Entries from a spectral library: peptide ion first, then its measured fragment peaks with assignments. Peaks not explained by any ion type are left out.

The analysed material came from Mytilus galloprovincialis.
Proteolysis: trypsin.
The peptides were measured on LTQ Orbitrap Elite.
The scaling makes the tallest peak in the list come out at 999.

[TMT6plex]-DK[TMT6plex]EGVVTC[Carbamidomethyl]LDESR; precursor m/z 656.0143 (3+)
[
[133.043,169] Imm-C(cam)
[158.092,244] y1-NH3
[175.119,572] y1
[230.170,922] cleaved tag
[262.150,899] y2
[345.197,364] b1
[389.149,141] int C[Carbamidomethyl]LD
[391.193,951] y3
[489.193,96] y4-NH3
[506.219,111] y4
[619.303,110] y5
[674.370,155] b8^2
[779.335,284] y6
[803.503,180] a3
[831.493,158] b3
[860.520,89] a4
[880.382,444] y7
[888.517,135] b4
[959.593,999] a5
[979.449,346] y8
[987.589,798] b5
[1058.659,140] a6
[1086.648,715] b6
[1135.542,328] y10
[1169.692,169] b7-H2O
[1187.701,332] b7
[1264.586,100] y11
[1575.842,221] b10
[1621.830,157] y12
]
Confidence: very high, 99%